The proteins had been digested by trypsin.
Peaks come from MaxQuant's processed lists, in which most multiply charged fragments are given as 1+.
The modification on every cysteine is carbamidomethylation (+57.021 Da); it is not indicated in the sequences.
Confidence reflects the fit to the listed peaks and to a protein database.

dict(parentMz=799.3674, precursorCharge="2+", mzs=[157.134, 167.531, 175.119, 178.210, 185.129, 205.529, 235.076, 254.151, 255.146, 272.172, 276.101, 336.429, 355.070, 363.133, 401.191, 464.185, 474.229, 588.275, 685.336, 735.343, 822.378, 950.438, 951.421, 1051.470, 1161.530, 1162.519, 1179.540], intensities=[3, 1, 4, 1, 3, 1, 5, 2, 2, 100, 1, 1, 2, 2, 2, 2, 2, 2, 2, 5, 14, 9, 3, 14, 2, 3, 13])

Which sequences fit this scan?
LASM[Oxidation]QTQSFNSDPR - 99%

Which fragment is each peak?
157.13 [a_2], 175.12 [y_1], 185.13 [b_2], 235.08 [int(SM[Oxidation])], 254.15 [b_3-H2O], 255.15 [y_2-NH3], 272.17 [y_2], 276.10 [int(M[Oxidation]Q)], 363.13 [int(SM[Oxidation]Q)], 464.19 [int(SM[Oxidation]QT)], 474.23 [y_4], 588.28 [y_5], 735.34 [y_6], 822.38 [y_7], 950.44 [y_8], 1161.53 [y_10-H2O], 1162.52 [y_10-NH3], 1179.54 [y_10]

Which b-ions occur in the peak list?
b2.